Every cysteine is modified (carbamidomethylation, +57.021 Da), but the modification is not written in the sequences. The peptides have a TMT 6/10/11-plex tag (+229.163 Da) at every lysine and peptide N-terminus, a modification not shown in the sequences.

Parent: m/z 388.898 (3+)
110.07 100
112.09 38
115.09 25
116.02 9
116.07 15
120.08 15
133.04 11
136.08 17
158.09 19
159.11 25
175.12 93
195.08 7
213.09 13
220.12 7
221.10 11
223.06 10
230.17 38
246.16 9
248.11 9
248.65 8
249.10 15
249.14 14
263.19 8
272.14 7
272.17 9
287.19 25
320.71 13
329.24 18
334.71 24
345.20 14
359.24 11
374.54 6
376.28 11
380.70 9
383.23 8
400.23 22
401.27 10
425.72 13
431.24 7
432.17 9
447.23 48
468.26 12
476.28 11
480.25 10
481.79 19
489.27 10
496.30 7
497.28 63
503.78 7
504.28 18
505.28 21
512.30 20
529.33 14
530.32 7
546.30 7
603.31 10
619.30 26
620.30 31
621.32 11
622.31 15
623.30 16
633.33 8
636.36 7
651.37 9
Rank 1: GPQRPPQR [confident, 99%]
Modifications: only the fixed ones; Formula: C47[13C]4H86N17[15N]O13; Monoisotopic mass: 1163.6726 Da; From protein: Monocarboxylate transporter 4 (Slc16a3, P57787); Protein positions: 213-220; Species: Mus musculus; Measured neutral mass: 1163.672 Da
Fragment matches:
ion	m/z
y(1)	175.12
y(4)	497.28
Imm-R-NH3	112.09
intact tag	230.17
b(1)	287.19
b(4)^2	334.71
y(3)	400.23
b(3)	512.30
y(1)-NH3	158.09
y(4)^2	249.14
y(4)-NH3	480.25
b(4)-NH3	651.37
b(5)^2	383.23
y(7)-NH3^2	431.24
y(5)-NH3	636.36

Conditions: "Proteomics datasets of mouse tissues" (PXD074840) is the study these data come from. The sample originates from Mus musculus. The digest was prepared with trypsin. Fragmentation was carried out by HCD, with Orbitrap Exploris 240 as the instrument.